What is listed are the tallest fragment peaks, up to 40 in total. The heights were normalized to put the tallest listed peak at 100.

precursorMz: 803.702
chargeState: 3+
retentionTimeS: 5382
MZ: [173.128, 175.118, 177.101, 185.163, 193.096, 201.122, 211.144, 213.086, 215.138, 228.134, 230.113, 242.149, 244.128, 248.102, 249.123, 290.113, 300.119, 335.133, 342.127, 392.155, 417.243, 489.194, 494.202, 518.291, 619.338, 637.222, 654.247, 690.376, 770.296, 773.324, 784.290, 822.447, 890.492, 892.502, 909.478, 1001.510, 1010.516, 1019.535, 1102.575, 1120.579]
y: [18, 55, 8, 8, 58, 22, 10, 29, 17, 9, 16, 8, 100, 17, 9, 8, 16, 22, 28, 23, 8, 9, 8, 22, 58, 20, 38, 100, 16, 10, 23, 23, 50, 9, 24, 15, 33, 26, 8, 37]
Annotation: 690.376 -> y6, 619.338 -> y5, 193.096 -> a1, 175.118 -> y1, 890.492 -> y8, 654.247 -> b5, 1120.579 -> y10, 213.086 -> int PD, 342.127 -> int PDE, 1019.535 -> y9, 784.290 -> b6-NH3, 392.155 -> b3, 335.133 -> b2, 518.291 -> y4, 201.122 -> int SL, 637.222 -> b5-NH3, 173.128 -> int SL-CO, 215.138 -> int TL, 489.194 -> int FPDE, 249.123 -> int FT, 417.243 -> y3, 1102.575 -> y10-H2O
Rank 1: [+57.0215]-YNGFDFPDEFTESLATTLER [0.70]; else other [0.30]

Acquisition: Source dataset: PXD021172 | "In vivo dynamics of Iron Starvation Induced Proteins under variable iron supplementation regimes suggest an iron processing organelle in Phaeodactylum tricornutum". This one is from Phaeodactylum tricornutum. Recorded for this sample: material: cells. Protein cleavage by trypsin. MS used: Q Exactive Plus.